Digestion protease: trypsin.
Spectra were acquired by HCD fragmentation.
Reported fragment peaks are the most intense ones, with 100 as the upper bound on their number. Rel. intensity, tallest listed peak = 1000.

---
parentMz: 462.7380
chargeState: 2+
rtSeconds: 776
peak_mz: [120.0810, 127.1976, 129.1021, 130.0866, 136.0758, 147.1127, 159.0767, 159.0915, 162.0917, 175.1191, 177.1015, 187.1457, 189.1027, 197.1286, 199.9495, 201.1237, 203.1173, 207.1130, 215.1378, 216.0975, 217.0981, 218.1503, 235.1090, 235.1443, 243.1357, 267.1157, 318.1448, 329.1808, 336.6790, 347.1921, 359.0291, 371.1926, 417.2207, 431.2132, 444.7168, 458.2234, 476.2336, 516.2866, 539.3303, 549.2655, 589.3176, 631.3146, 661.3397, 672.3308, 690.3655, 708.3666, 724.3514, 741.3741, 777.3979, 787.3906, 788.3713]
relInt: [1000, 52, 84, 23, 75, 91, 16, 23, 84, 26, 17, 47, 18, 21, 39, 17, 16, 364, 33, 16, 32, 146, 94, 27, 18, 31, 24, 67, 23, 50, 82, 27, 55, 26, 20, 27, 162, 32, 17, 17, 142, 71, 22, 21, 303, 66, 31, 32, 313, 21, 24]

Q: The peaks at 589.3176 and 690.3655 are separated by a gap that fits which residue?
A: The match is threonine (T): gap 101.0479, residue mass 101.0477.

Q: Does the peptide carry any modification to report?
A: No modifications to list.

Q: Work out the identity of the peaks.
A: 120.0810 imm F, 207.1130 a2, 777.3979 y7, 690.3655 y6, 476.2336 y4, 218.1503 y2, 589.3176 y5, 235.1090 b2, 147.1127 y1, 129.1021 y1-H2O, 329.1808 y3-H2O, 347.1921 y3, 187.1457 internal-TI-CO, 215.1378 internal-TI, 217.0981 b2-H2O, 458.2234 y4-H2O, 431.2132 internal-STIE, 318.1448 b3-H2O, 130.0866 y1-NH3, 336.6790 y6-H2O++, 197.1286 internal-TI-H2O, 243.1357 internal-IE, 201.1237 y2-NH3

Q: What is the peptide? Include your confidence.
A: FSTIEEAK
Confidence: very likely, 95%
Lower-ranked matches: n/a

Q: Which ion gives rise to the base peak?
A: mz=120.0810; ion=imm F; description=the immonium ion of phenylalanine

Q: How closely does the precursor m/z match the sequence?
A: Theoretical m/z = 462.7373, thus error = +1.6 ppm.

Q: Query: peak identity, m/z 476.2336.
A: It is y4 at m/z 476.2336: the last 4 residues (EEAK), charge 1+.